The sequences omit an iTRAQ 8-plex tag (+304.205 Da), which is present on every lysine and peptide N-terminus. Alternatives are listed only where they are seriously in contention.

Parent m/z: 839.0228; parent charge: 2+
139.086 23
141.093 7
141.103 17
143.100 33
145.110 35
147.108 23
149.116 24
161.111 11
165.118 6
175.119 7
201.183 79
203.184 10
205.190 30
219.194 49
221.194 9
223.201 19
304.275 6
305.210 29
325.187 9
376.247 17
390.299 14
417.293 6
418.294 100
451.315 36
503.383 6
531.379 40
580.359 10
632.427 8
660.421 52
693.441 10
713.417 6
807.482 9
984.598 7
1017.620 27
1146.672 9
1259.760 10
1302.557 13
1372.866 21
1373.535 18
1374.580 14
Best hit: LIEPINLEK - confident
Modifications: only the fixed ones | Formula: C63[13C]14H133N17[15N]2O21 | Calculated monoisotopic mass: 1676.0334 Da | Backbone bonds with an ion: 7 of 8 | Taxon: Acanthochromis polyacanthus | Precursor neutral mass: 1676.031 Da
Labelled peaks:
139.086 23 ?
141.093 7 ?
141.103 17 ?
143.100 33 ?
145.110 35 ?
147.108 23 ?
149.116 24 ?
161.111 11 ?
165.118 6 ?
175.119 7 ?
201.183 79 ?
203.184 10 ?
205.190 30 ?
219.194 49 ?
221.194 9 ?
223.201 19 ?
304.275 6 ?
305.210 29 tag ion
325.187 9 internal-PIN
376.247 17 ?
390.299 14 a1
417.293 6 ?
418.294 100 b1
451.315 36 y1
503.383 6 a2
531.379 40 b2
580.359 10 y2
632.427 8 a3
660.421 52 b3
693.441 10 y3
713.417 6 ?
807.482 9 y4
984.598 7 b6
1017.620 27 y6
1146.672 9 y7
1259.760 10 ?
1302.557 13 ?
1372.866 21 ?
1373.535 18 ?
1374.580 14 ?

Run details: Sample from Acanthochromis polyacanthus. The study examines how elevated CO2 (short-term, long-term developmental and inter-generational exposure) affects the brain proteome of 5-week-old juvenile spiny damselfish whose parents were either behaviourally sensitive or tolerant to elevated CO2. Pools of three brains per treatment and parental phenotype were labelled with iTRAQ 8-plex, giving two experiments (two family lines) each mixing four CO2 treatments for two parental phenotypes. The proteins had been digested by trypsin. The mass spectrometer used for acquisition was Q Exactive HF.